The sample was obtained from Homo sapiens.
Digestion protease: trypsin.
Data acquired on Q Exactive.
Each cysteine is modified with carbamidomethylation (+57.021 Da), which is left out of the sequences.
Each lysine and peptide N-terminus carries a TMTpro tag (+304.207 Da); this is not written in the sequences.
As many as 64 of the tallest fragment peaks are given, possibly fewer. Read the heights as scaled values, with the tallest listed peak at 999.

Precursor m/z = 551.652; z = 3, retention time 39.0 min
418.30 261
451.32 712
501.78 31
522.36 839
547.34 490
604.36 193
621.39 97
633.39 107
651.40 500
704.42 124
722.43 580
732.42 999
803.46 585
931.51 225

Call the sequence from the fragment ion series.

Given a precursor m/z of 551.652 and a charge of 3+, the neutral mass equals 1651.934 Da.

The y series goes from the C-terminus, and its starting value is water plus a proton (19.018):
y1 451.32: +432.30 = K(+304.21)
y2 522.36: +71.04 = A
y3 651.40: +129.04 = E
y4 722.43: +71.03 = A
Last y ion to MH+: 930.51 = residues left unassigned

b series (read from the N-terminus; start 1.007, a proton):
b1 418.30: +417.29 = L/I with the terminal +304.21
b2 547.34: +129.04 = E
b3 604.36: +57.02 = G
b4 732.42: +128.06 = Q
b5 803.46: +71.04 = A
b6 931.51: +128.05 = Q

The matching sequence is LEGQAQAEAK, which has a calculated mass of 1651.939 Da. Note that the steps do not separate L from I.

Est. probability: 0.99
Assigned peaks: 451.32 y(1) +K; 522.36 y(2) +A; 651.40 y(3) +E; 722.43 y(4) +A; 418.30 b(1) +L; 547.34 b(2) +E; 604.36 b(3) +G; 732.42 b(4) +Q; 803.46 b(5) +A; 931.51 b(6) +Q; 633.39 y(3)-H2O; 704.42 y(4)-H2O